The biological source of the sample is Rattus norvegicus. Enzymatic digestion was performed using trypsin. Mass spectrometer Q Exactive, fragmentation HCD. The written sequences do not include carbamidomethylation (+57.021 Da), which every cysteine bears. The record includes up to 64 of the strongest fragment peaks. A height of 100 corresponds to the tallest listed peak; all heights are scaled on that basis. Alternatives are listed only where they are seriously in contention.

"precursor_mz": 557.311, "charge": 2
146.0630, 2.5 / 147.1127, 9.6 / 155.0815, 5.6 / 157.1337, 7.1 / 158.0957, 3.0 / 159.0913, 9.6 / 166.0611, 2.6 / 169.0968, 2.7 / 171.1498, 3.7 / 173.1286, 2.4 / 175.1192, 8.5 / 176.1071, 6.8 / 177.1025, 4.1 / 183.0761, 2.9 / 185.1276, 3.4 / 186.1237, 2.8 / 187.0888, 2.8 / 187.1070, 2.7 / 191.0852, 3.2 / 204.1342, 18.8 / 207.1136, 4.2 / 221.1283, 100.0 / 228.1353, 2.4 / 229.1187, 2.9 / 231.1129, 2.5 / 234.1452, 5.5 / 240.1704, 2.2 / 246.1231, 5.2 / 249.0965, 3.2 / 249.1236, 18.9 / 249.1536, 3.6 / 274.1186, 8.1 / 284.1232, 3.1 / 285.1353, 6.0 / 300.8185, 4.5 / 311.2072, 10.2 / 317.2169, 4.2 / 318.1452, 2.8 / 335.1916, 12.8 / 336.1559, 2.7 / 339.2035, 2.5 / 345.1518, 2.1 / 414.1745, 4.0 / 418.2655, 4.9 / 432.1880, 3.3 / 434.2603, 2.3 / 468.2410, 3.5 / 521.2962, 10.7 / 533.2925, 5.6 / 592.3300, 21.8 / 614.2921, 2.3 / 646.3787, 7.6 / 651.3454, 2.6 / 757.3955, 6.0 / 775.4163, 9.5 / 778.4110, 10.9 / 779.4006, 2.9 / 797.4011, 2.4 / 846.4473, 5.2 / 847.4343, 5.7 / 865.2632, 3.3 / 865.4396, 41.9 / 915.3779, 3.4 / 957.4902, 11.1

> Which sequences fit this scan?
1) ALT[-18.0106]AELDTLGK (prob. 0.90)

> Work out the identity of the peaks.
204.13 (y2) | 311.21 (a4) | 147.11 (y1) | 775.42 (y7) | 646.38 (y6) | 157.13 (a2) | 533.29 (y5) | 846.45 (y8) | 418.27 (y4) | 317.22 (y3) | 468.24 (b5) | 185.13 (b2) | 284.12 (internal T[-18.0106]AE) | 779.40 (b8-H2O) | 186.12 (y2-H2O) | 187.11 (y2-NH3) | 339.20 (b4) | 797.40 (b8) | 240.17 (a3)

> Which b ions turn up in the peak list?
b2, b4, b5 and b8.